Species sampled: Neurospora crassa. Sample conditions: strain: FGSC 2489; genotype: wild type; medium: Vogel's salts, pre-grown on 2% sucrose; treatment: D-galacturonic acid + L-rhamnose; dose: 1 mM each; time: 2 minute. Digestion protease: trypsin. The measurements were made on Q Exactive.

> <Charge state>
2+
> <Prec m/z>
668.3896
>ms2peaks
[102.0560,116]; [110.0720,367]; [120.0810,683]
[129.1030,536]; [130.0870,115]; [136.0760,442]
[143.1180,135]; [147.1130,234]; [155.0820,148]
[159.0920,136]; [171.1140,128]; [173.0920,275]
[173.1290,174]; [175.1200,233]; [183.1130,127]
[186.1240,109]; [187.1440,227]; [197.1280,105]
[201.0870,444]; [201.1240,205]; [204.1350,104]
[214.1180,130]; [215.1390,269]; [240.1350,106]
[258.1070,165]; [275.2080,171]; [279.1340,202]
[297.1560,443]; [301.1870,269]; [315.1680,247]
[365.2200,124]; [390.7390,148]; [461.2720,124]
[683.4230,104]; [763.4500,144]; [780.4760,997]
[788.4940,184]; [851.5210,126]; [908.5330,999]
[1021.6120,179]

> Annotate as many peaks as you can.
908.53 y10
780.48 y8
297.16 b4-H2O
315.17 b4
175.12 y1
1021.61 y11
390.74 y8^2+
763.45 y8-NH3
214.12 b3
851.52 y9
365.22 int. APPV
186.12 a3
683.42 y7

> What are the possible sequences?
GGVTIGAPPVALGAR
Assignment confidence: 99%

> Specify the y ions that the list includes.
y1, y7, y8, y9, y10 and y11.

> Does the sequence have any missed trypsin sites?
Count: 0.